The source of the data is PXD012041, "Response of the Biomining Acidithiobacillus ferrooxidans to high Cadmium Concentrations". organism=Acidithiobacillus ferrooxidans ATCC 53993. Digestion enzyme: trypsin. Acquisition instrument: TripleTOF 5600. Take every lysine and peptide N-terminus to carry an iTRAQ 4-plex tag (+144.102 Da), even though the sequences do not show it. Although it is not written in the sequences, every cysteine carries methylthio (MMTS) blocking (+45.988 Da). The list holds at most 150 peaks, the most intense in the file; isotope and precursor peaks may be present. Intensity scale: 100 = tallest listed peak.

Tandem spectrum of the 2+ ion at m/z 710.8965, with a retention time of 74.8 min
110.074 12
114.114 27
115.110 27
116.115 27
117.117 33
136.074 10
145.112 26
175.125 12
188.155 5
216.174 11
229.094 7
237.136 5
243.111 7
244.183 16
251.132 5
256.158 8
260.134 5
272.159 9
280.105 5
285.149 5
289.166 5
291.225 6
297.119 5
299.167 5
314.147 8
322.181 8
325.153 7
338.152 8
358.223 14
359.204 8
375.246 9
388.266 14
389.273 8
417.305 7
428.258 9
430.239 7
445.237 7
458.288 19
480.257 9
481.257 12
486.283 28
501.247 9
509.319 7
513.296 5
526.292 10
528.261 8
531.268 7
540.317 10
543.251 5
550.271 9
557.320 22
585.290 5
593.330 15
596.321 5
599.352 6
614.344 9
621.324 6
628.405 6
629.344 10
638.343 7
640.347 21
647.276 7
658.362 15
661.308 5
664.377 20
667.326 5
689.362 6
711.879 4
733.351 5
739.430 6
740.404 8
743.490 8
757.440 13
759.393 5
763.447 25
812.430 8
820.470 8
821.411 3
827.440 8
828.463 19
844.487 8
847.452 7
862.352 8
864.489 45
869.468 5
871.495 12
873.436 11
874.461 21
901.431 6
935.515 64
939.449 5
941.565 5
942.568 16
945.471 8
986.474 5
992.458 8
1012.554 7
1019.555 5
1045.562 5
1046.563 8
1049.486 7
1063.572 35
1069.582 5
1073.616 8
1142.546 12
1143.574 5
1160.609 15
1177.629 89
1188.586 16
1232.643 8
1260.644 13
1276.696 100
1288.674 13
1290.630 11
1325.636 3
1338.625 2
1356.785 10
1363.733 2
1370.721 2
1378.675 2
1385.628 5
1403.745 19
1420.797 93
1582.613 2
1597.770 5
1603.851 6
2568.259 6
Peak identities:
114.11,reporter
115.11,reporter
116.12,reporter
117.12,reporter
136.07,imm(Y)
272.16,internal ATV
314.15,internal NQA
358.22,b2
458.29,a3
480.26,y4
486.28,b3
557.32,b4
593.33,y5
640.35,b5-H2O
658.36,b5
664.38,y6
739.43,b6-H2O
740.40,b6-NH3
757.44,b6
763.45,y7
828.46,b7
847.45,y8-NH3
864.49,y8
935.52,y9
941.57,b8
1045.56,y10-H2O
1046.56,y10-NH3
1063.57,y10
1160.61,y11-NH3
1177.63,y11
1420.80,precursor
Plausible peptides: {"VNQATVALAAYR": "99%"}
PTMs: only the fixed ones | Molecular formula: C60[13C]3H105N18[15N]O18 | Precursor mass error: -12.1 ppm | Explained intensity: 47% | Backbone bonds with an ion: 8 of 11 | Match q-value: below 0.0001 | Protein match: Capsule biosynthesis protein (DN052_11075, A0A2W1KNU4) | Position in protein: 197-208 | Measured neutral mass: 1419.778 Da